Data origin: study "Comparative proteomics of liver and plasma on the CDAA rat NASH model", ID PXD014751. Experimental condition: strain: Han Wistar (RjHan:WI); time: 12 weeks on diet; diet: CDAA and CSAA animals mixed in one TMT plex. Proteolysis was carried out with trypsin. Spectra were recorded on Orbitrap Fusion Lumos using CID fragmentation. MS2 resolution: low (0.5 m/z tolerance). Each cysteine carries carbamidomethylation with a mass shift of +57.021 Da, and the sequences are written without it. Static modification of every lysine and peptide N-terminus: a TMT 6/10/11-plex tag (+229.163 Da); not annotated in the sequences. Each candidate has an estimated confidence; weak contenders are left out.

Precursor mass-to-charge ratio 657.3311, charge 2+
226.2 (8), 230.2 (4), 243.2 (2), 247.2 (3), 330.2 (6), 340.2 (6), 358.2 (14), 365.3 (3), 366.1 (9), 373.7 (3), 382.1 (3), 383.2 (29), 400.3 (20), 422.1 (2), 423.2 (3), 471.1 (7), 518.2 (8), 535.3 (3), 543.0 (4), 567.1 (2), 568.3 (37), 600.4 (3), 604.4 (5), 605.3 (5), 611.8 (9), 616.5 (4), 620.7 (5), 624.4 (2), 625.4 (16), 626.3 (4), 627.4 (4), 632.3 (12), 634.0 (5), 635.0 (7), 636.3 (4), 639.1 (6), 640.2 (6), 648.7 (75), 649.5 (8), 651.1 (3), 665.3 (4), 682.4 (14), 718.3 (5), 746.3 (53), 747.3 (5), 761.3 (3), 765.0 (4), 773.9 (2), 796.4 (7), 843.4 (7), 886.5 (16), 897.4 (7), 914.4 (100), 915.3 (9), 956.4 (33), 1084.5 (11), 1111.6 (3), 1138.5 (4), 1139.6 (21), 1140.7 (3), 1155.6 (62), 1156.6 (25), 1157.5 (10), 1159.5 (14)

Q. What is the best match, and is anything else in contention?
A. QCNNPAPQR (confidence 0.99)

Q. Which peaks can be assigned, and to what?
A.
m/z 914.4: b(6)
m/z 648.7: precursor-H2O++
m/z 746.3: b(4)
m/z 568.3: y(5)
m/z 956.4: y(8)
m/z 383.2: y(3)-NH3
m/z 1139.6: b(8)
m/z 400.3: y(3)
m/z 886.5: a(6)
m/z 358.2: b(1)
m/z 682.4: y(6)
m/z 632.3: b(3)
m/z 915.3: b(6) 13C
m/z 518.2: b(2)
m/z 796.4: y(7)
m/z 843.4: b(5)
m/z 897.4: b(6)-NH3
m/z 330.2: a(1)
m/z 747.3: b(4) 13C
m/z 718.3: a(4)
m/z 604.4: a(3)
m/z 665.3: y(6)-NH3
m/z 1111.6: a(8)
m/z 1140.7: b(8) 13C

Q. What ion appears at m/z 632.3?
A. The peak at m/z 632.3 belongs to b(3), i.e. the first 3 residues (QCN), charge 1+.

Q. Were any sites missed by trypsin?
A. None were missed.

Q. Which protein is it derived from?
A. Complement component C8 beta chain (C8b, P55314), residues 566 to 574.